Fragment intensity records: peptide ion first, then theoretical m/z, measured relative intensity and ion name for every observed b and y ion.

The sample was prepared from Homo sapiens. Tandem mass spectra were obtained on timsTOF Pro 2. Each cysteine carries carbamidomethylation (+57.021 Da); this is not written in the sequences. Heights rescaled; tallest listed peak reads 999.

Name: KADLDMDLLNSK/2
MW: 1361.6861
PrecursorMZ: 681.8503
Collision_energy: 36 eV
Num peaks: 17
234.145 174 y2
315.166 999 b3
348.188 343 y3
461.272 298 y4
543.277 561 b5
574.356 244 y5
674.318 199 b6
689.383 154 y6
789.345 393 b7
820.423 214 y7
902.429 169 b8
935.450 45 y8
1015.513 159 b9
1048.534 60 y9
1163.561 229 y10
1216.588 428 b11
1234.598 134 y11

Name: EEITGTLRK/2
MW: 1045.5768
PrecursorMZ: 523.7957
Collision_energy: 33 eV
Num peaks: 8
259.092 586 b2
303.214 801 y2
517.346 207 y4
574.367 999 y5
631.293 405 b6
675.415 293 y6
788.499 474 y7
900.479 396 b8

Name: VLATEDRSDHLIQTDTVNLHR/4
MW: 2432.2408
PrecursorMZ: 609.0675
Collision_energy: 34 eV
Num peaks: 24
312.178 90 y2
393.211 372 b7²⁺
425.262 195 y3
478.251 101 y8²⁺
539.305 707 y4
562.770 999 b10²⁺
619.312 233 b11²⁺
638.373 202 y5
675.854 191 b12²⁺
739.421 146 y6
739.884 348 b13²⁺
781.408 198 y13²⁺
790.407 115 b14²⁺
847.921 310 b15²⁺
854.448 181 y7
955.496 348 y8
960.488 244 y16²⁺
987.474 139 b9
1083.554 240 y9
1124.533 230 b10
1196.638 104 y10
1237.617 167 b11
1309.722 31 y11
1350.701 178 b12

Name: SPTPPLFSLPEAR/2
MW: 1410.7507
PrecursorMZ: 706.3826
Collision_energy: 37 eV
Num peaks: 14
246.156 389 y2
286.140 309 b3
383.193 448 b4
472.251 580 y4
480.245 206 b5
585.336 411 y5
593.329 999 b6
672.367 441 y6
819.436 220 y7
827.430 287 b8
932.520 397 y8
1029.573 191 y9
1126.625 463 y10
1227.673 485 y11

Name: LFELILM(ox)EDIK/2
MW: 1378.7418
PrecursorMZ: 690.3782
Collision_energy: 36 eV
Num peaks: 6
260.197 890 y2
261.160 999 b2
390.202 684 b3
990.554 239 y8
1119.597 380 y9
1120.559 739 b9

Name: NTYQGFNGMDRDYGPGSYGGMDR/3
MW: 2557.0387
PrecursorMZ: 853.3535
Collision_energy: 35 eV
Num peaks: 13
379.161 421 b3
421.186 999 y3
507.220 596 b4
535.229 683 y5
698.293 202 y6
711.310 447 b6
842.346 447 y8
882.374 456 b8
939.399 315 y9
996.420 464 y10
1026.420 701 y19²⁺
1090.450 780 y20²⁺
1171.981 719 y21²⁺

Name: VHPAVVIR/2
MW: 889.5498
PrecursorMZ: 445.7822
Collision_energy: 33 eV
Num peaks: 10
237.135 84 b2
288.203 30 y2
334.187 31 b3
387.271 78 y3
405.224 19 b4
486.340 51 y4
504.293 22 b5
557.377 145 y5
654.430 999 y6
791.489 16 y7